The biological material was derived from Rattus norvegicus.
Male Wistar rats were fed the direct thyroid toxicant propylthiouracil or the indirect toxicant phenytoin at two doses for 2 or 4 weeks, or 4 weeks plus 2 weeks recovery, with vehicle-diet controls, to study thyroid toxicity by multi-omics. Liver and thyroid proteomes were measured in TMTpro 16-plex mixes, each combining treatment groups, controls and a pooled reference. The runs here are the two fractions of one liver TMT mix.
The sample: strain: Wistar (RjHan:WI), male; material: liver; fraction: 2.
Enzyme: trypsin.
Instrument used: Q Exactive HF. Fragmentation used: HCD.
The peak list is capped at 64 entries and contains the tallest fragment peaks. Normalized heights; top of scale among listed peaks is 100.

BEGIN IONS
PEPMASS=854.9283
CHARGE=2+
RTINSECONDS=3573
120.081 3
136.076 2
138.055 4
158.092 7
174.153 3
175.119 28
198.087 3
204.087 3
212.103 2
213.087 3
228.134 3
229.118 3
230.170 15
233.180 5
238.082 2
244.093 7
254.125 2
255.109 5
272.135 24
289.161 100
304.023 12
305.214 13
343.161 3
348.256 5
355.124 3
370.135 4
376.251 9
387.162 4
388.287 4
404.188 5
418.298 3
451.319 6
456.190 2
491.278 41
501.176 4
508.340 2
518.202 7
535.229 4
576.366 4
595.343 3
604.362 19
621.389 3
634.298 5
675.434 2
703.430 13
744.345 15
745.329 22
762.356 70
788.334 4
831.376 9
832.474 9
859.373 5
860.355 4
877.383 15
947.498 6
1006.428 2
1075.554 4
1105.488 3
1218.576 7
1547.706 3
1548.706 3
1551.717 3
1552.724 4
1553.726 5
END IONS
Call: [TMTpro]-ADIVEN[Deamidated]QVMDNR (prob. 99%)
Modifications: a TMTpro tag on the N-terminus and deamidation on N6
Theoretical neutral mass: 1707.8422 Da
Error: -0.1 ppm
Matched intensity: 78%
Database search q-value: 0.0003
Residues whose order the peaks leave open: none
Interpreted peaks: 289.161 is y2 | 762.356 is y6 | 491.278 is b2 | 175.119 is y1 | 272.135 is y2-NH3 | 745.329 is y6-NH3 | 604.362 is b3 | 877.383 is y7 | 744.345 is y6-H2O | 703.430 is b4 | 305.214 is whole tag | 376.251 is b1 | 832.474 is b5 | 244.093 is internal N[Deamidated]Q | 1218.576 is y10 | 518.202 is y4-NH3 | 158.092 is y1-NH3 | 947.498 is b6 | 348.256 is a1 | 634.298 is y5 | 859.373 is y7-H2O | 404.188 is y3 | 1075.554 is b7 | 535.229 is y4 | 576.366 is a3 | 860.355 is y7-NH3 | 387.162 is y3-NH3 | 229.118 is internal DI | 343.161 is internal N[Deamidated]QV | 228.134 is internal QV | 1105.488 is y9 | 675.434 is a4 | 1006.428 is y8